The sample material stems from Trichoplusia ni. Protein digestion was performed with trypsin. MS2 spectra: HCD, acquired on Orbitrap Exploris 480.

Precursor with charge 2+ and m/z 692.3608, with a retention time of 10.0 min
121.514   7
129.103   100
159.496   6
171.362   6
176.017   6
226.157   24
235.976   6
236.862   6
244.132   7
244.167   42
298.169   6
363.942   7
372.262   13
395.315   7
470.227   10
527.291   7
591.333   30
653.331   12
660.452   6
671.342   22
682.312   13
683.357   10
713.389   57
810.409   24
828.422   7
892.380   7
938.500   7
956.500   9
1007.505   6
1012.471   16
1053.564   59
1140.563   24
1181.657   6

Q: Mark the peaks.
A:
y1-H2O 129.103
y2-H2O 226.157
int DK 244.132
y2 244.167
y3 372.262
int KDPE 470.227
y9++ 527.291
y10++ 591.333
b6-H2O 653.331
b6 671.342
int PKDPED 682.312
precursor-H2O++ 683.357
y6 713.389
y7-H2O 810.409
y7 828.422
y8-H2O 938.500
y8 956.500
b9 1012.471
y9 1053.564
b10 1140.563
y10 1181.657

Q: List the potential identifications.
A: SDKPKDPEDKPK
ID confidence: 0.99

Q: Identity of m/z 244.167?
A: The ion observed at m/z 244.167 is y2. It represents the last 2 residues (PK), charge 1+.

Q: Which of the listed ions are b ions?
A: b6, b9 and b10.

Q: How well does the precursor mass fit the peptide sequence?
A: Calculated m/z: 692.3594; error: +2.1 ppm.